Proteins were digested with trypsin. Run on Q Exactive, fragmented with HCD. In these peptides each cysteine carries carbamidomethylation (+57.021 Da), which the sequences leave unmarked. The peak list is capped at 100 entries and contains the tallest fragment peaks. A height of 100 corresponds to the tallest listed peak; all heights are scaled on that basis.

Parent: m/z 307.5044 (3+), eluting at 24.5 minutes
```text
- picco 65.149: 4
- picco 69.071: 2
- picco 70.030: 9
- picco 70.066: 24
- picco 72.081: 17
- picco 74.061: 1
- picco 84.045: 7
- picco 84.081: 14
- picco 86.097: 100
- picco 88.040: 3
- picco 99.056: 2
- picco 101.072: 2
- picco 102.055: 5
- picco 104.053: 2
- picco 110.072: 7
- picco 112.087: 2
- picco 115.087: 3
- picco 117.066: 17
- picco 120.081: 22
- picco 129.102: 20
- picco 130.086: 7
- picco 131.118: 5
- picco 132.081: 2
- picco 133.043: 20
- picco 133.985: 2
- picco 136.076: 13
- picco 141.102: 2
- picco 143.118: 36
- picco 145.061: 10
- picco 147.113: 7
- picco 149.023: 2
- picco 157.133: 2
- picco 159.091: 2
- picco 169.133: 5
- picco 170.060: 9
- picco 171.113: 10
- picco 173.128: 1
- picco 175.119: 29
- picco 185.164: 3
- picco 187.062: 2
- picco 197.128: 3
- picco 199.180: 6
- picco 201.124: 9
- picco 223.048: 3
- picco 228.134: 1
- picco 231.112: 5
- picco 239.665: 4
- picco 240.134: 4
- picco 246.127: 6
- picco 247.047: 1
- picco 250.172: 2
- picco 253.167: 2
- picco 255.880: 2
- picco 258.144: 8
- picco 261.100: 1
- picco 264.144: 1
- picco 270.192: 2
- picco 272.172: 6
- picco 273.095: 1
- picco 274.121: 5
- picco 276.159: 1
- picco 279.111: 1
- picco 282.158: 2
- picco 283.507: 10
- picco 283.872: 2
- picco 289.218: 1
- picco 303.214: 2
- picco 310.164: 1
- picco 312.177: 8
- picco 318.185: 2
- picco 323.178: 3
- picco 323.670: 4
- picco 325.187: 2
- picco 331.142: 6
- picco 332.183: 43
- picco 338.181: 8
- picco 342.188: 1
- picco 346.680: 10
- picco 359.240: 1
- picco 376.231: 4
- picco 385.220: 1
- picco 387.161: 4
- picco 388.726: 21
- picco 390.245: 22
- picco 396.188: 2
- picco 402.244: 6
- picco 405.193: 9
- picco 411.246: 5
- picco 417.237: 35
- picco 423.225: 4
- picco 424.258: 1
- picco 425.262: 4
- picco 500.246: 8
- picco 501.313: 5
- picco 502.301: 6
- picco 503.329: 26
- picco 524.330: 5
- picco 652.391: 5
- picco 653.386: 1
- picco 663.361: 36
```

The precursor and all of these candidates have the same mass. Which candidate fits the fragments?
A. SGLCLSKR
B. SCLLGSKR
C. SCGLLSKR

SGLCLSKR, candidate A.

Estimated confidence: very high, 99%
Fragment annotation: {"84.081": "immonium K-NH3", "86.097": "immonium L/I", "112.087": "immonium R-NH3", "117.066": "a2", "133.043": "immonium C(cam)", "143.118": "int GL-CO", "145.061": "b2", "171.113": "int GL", "173.128": "int LS-CO", "175.119": "y1", "201.124": "int LS", "240.134": "b3-H2O", "246.127": "int LC-CO", "258.144": "b3", "274.121": "int LC", "303.214": "y2", "323.178": "y5-H2O^2+", "323.670": "y5-NH3^2+", "331.142": "int GLC", "332.183": "y5^2+", "388.726": "y6^2+", "390.245": "y3", "417.237": "y7^2+", "503.329": "y4", "663.361": "y5"}